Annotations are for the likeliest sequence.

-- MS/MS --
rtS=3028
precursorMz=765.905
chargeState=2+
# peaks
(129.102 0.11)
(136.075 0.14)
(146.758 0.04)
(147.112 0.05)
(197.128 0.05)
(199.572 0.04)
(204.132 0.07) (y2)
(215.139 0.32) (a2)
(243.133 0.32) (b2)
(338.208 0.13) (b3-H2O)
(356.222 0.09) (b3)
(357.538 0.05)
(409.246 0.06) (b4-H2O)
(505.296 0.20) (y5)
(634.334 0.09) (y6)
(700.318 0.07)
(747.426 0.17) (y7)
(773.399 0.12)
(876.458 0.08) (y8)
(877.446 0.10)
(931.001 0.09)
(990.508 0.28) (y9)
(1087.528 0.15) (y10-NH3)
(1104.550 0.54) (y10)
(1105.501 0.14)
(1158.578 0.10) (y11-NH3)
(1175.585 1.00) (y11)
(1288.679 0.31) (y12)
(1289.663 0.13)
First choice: ELLANNELESTLKG
Probability correct: 99%
Formula: C65H111N17O25 | Calculated mass: 1529.7937 Da | Bond coverage: 9 of 13 | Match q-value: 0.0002 | From protein: LD40224p (Grx3, Q9VJZ6) | Residues: 203-216 | Organism: Drosophila melanogaster | Neutral mass: 1529.795 Da

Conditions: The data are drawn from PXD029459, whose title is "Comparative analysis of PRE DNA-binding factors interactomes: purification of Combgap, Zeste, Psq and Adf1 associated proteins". Sample species: Drosophila melanogaster. Enzyme used for proteolysis: trypsin. Note that the instrument was Orbitrap Fusion Lumos.